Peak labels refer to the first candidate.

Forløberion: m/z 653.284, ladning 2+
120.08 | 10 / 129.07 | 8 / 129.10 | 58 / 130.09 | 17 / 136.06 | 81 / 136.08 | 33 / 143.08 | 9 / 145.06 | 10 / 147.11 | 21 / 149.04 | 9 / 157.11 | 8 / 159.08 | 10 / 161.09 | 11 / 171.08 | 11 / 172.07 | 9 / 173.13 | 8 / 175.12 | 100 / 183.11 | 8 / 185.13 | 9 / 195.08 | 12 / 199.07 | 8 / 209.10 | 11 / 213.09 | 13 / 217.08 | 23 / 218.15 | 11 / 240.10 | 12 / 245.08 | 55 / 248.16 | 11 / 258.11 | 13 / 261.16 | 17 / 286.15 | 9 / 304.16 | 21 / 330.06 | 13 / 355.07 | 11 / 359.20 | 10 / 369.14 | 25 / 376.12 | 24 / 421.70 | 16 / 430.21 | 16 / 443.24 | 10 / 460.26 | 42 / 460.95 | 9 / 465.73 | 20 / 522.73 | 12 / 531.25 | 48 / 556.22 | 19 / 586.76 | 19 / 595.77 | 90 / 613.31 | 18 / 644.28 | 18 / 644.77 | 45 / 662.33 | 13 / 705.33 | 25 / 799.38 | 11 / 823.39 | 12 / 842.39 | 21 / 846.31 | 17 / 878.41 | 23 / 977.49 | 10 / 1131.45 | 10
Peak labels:
175.12  y(1) +R
304.16  y(2) +E
460.26  y(3) +R
430.21  y(6)++ +HFD
465.73  y(7)++ +A
531.25  y(8)++ +M
595.77  y(9)++ +E
245.08  b(2) +DE
376.12  b(3) +M
846.31  b(7)
1131.45  b(9) +RE
157.11  y(1)-H2O
286.15  y(2)-H2O
443.24  y(3)-NH3
705.33  y(5)-NH3
842.39  y(6)-NH3
421.70  y(6)-NH3++
522.73  y(8)-NH3++
586.76  y(9)-H2O++
217.08  a(2)
644.28  parent-H2O++
644.77  parent-NH3++
209.10  int. AH
120.08  Imm-F
Shortlist: {"DEMAHFDRER": "confident, 99%"}
Mods: none
Formula: C53H80N18O19S
Theoretical neutral mass: 1304.5568 Da
Matched intensity: 53%
Backbone bonds with an ion: 7 of 9
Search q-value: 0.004
Precursor neutral mass: 1304.553 Da
Cleavage: one end was not made by the enzyme
Residues whose order the peaks leave open: H5-D7

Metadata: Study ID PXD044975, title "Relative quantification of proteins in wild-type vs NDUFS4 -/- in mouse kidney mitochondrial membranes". Species sampled: Mus musculus. Conditions of this sample: material: kidney mitochondrial membranes; genotype: wild type; health: healthy; time: age 4-5 weeks. The peptides come from proteins digested with trypsin. MS2 spectra: HCD, acquired on Q Exactive HF.